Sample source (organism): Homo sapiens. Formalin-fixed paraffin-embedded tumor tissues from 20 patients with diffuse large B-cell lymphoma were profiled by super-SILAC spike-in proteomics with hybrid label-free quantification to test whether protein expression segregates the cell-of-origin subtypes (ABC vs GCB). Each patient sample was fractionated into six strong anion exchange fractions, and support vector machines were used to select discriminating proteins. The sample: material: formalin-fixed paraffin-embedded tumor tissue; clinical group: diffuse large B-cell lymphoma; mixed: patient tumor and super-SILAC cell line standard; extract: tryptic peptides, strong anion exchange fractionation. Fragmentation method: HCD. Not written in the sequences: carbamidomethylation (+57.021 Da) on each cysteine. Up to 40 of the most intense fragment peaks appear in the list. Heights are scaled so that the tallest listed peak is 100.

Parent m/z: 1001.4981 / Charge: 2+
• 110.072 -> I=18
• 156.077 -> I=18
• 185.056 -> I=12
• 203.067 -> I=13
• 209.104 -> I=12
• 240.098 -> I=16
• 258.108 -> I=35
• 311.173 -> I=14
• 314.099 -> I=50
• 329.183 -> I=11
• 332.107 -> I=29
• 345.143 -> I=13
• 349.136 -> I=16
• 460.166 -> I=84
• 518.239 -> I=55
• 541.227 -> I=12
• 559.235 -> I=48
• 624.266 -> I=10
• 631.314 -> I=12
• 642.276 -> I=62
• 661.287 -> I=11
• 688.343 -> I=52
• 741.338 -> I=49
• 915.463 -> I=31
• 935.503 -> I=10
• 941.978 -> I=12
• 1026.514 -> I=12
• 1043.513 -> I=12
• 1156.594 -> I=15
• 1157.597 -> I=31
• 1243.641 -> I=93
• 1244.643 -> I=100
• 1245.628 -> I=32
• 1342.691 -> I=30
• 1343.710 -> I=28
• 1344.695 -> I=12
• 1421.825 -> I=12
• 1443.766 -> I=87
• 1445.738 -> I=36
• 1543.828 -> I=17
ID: DSEQVTVSLQNLGIHAGAY
Reliability: secure, 99%
Modified residues: none
Elemental formula: C86H136N24O31
Mass error: +0.7 ppm
Share of listed intensity explained: 79%
Cleavages seen: 12 of 18
Source protein: ATP-dependent DNA helicase Q1 (RECQL, P46063)
Position in protein: 326-344
Observed mass: 2000.982 Da
Residues whose order the peaks leave open: D1-S2, N11-L12, H15-Y19
Peaks accounted for:
518.24  y5
631.31  y6
688.34  y7
915.46  y9
1043.51  y10
1156.59  y11
1243.64  y12
1342.69  y13
1443.77  y14
203.07  b2
332.11  b3
460.17  b4
559.24  b5
1026.51  y10-17
185.06  b2-18
314.10  b3-18
541.23  b5-18
642.28  b6-18
741.34  b7-18
209.10  internal HA
240.10  internal EQ-18
258.11  internal EQ
311.17  internal QVT-18
329.18  internal QVT
110.07  imm(H)
1244.64  y12 isotope